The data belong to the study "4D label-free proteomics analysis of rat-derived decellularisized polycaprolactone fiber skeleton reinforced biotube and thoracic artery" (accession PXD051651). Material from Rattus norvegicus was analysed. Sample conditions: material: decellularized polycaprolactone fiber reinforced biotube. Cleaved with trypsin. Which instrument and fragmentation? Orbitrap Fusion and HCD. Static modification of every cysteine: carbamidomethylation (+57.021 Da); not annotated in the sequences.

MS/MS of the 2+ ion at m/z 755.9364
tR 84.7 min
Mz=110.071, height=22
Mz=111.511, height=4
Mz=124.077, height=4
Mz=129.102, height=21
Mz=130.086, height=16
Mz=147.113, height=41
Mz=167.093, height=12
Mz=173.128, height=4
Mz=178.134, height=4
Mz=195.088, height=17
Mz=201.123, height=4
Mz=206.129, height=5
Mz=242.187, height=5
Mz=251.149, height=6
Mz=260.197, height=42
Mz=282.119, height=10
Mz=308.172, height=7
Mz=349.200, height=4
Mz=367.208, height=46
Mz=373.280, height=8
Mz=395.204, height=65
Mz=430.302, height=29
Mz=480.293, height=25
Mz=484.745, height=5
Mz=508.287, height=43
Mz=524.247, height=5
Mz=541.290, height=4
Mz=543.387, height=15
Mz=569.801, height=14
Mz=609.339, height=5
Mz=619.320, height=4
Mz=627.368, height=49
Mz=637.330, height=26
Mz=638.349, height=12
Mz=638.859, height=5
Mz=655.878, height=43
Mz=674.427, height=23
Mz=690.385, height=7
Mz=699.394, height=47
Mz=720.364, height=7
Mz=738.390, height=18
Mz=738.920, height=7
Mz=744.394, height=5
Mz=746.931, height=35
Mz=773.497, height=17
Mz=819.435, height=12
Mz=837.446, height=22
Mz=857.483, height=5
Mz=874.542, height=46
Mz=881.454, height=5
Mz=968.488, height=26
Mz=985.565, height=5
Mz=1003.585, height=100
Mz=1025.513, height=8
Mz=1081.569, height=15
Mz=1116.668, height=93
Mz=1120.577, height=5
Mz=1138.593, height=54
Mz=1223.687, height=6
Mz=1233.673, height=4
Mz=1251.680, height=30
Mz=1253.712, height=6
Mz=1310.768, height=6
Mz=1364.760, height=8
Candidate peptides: {"LSGHLETVMLGLLK": "near certain"}
Formula: C68H119N17O19S | Explained intensity: 91% | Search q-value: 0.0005 | Termini: one end was not made by the enzyme
Marked peaks:
Mz=110.071, height=22, id=H immonium
Mz=111.511, height=4, id=n/a
Mz=124.077, height=4, id=n/a
Mz=129.102, height=21, id=y1-H2O
Mz=130.086, height=16, id=y1-NH3
Mz=147.113, height=41, id=y1
Mz=167.093, height=12, id=internal-GH-CO
Mz=173.128, height=4, id=a2
Mz=178.134, height=4, id=n/a
Mz=195.088, height=17, id=internal-GH
Mz=201.123, height=4, id=b2
Mz=206.129, height=5, id=n/a
Mz=242.187, height=5, id=y2-H2O
Mz=251.149, height=6, id=internal-HL
Mz=260.197, height=42, id=y2
Mz=282.119, height=10, id=internal-SGH
Mz=308.172, height=7, id=internal-GHL
Mz=349.200, height=4, id=n/a
Mz=367.208, height=46, id=a4
Mz=373.280, height=8, id=y3
Mz=395.204, height=65, id=b4
Mz=430.302, height=29, id=y4
Mz=480.293, height=25, id=a5
Mz=484.745, height=5, id=b9++
Mz=508.287, height=43, id=b5
Mz=524.247, height=5, id=n/a
Mz=541.290, height=4, id=b10++
Mz=543.387, height=15, id=y5
Mz=569.801, height=14, id=b11++
Mz=609.339, height=5, id=a6
Mz=619.320, height=4, id=b6-H2O
Mz=627.368, height=49, id=y11++
Mz=637.330, height=26, id=b6
Mz=638.349, height=12, id=n/a
Mz=638.859, height=5, id=n/a
Mz=655.878, height=43, id=y12++
Mz=674.427, height=23, id=y6
Mz=690.385, height=7, id=y13-H2O++
Mz=699.394, height=47, id=y13++
Mz=720.364, height=7, id=b7-H2O
Mz=738.390, height=18, id=n/a
Mz=738.920, height=7, id=n/a
Mz=744.394, height=5, id=n/a
Mz=746.931, height=35, id=precursor-H2O++
Mz=773.497, height=17, id=y7
Mz=819.435, height=12, id=b8-H2O
Mz=837.446, height=22, id=b8
Mz=857.483, height=5, id=n/a
Mz=874.542, height=46, id=y8
Mz=881.454, height=5, id=n/a
Mz=968.488, height=26, id=b9
Mz=985.565, height=5, id=n/a
Mz=1003.585, height=100, id=y9
Mz=1025.513, height=8, id=n/a
Mz=1081.569, height=15, id=b10
Mz=1116.668, height=93, id=y10
Mz=1120.577, height=5, id=b11-H2O
Mz=1138.593, height=54, id=b11
Mz=1223.687, height=6, id=a12
Mz=1233.673, height=4, id=b12-H2O
Mz=1251.680, height=30, id=b12
Mz=1253.712, height=6, id=n/a
Mz=1310.768, height=6, id=n/a
Mz=1364.760, height=8, id=b13